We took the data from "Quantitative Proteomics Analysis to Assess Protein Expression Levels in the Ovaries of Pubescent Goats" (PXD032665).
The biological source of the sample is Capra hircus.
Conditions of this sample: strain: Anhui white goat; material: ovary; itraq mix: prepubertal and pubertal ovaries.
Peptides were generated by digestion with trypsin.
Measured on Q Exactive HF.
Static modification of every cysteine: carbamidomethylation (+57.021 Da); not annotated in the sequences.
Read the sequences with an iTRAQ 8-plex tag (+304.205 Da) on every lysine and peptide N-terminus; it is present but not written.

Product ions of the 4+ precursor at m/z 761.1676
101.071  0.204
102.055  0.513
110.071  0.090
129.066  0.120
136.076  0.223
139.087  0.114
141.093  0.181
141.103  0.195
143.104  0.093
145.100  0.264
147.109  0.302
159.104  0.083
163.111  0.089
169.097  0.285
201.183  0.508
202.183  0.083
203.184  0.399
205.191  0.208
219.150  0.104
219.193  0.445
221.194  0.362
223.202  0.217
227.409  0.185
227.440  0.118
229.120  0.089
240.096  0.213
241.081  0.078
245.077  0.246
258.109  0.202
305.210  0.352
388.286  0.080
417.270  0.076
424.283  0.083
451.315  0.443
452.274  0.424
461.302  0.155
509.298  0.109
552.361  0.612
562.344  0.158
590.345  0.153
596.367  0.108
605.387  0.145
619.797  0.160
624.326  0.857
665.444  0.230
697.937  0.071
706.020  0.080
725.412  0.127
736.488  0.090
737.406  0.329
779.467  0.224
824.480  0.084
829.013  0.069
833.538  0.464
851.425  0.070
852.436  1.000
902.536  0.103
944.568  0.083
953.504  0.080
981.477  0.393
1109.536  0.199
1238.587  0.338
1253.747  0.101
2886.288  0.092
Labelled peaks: 451.315 = y1; 552.361 = y2; 665.444 = y3; 736.488 = y4; 833.538 = y5; 417.270 = y5^2; 697.937 = y7^2; 779.467 = y8^2; 829.013 = y9^2; 902.536 = y10^2; 452.274 = b1; 509.298 = b2; 624.326 = b3; 737.406 = b4; 852.436 = b5; 981.477 = b6; 1109.536 = b7; 1238.587 = b8; 944.568 = y6-18; 424.283 = a1; 141.103 = internal PA-28; 169.097 = internal PA; 240.096 = internal EQ-18; 245.077 = internal DE; 258.109 = internal EQ; 562.344 = internal KE; 596.367 = internal YK; 725.412 = internal YKE; 824.480 = internal VYKE; 101.071 = Imm-Q; 102.055 = Imm-E; 136.076 = Imm-Y; 305.210 = intact tag
Rank 1: FGDLDEQEFVYKEPAITK [0.99]
Molecular formula: C119[13C]21H217N30[15N]3O41
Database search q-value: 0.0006
Measured neutral mass: 3040.641 Da
Order taken from the database: K12-E13